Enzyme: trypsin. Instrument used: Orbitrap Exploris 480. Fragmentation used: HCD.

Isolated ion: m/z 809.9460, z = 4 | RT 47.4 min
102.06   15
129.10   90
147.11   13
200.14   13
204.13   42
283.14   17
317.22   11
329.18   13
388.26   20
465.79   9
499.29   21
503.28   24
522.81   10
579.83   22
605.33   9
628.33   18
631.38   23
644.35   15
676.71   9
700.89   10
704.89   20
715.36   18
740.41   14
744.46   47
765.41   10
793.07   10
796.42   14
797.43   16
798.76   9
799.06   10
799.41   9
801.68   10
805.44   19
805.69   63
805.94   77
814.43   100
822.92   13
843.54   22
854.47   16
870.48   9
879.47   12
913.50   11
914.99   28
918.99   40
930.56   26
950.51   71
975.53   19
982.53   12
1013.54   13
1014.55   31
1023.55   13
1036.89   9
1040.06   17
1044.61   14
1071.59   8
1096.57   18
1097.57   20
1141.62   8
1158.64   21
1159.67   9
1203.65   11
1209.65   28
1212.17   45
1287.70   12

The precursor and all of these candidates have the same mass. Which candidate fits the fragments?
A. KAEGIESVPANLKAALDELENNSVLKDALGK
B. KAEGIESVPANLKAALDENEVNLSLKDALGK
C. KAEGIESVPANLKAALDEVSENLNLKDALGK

The answer is KAEGIESVPANLKAALDELENNSVLKDALGK, option A.

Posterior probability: 0.99
Annotated peaks: 814.43 (b8); 129.10 (y1-H2O); 805.94 (parent-NH3⁴⁺+i); 950.51 (y18²⁺); 805.69 (parent-NH3⁴⁺); 744.46 (y7); 1212.17 (y23²⁺); 204.13 (y2); 918.99 (b18²⁺); 1014.55 (y19²⁺); 1209.65 (b12); 914.99 (y17²⁺); 930.56 (y9); 503.28 (y5); 631.38 (y6); 843.54 (y8); 579.83 (y11²⁺); 1158.64 (y11); 499.29 (b5); 388.26 (y4); 704.89 (b14²⁺); 1097.57 (b11+i); 975.53 (b19²⁺); 805.44 (parent-H2O⁴⁺); 1096.57 (b11); 628.33 (b6); 715.36 (b7); 283.14 (internal PAN); 1040.06 (b20²⁺); 854.47 (b17²⁺); 102.06 (imm. E); 644.35 (y12²⁺); 740.41 (b15²⁺); 796.42 (b8-H2O); 1044.61 (y10); 147.11 (y1); 329.18 (b3); 200.14 (b2); 822.92 (y15²⁺); 879.47 (y16²⁺); 1287.70 (y12); 982.53 (b10); 913.50 (y26³⁺); 1203.65 (y23-NH3²⁺); 317.22 (y3); 765.41 (y14²⁺); 522.81 (y10²⁺); 700.89 (y13²⁺); 870.48 (y25³⁺); 465.79 (y9²⁺); 676.71 (y19³⁺); 605.33 (b12²⁺); 1036.89 (y30³⁺); 1141.62 (y11-NH3)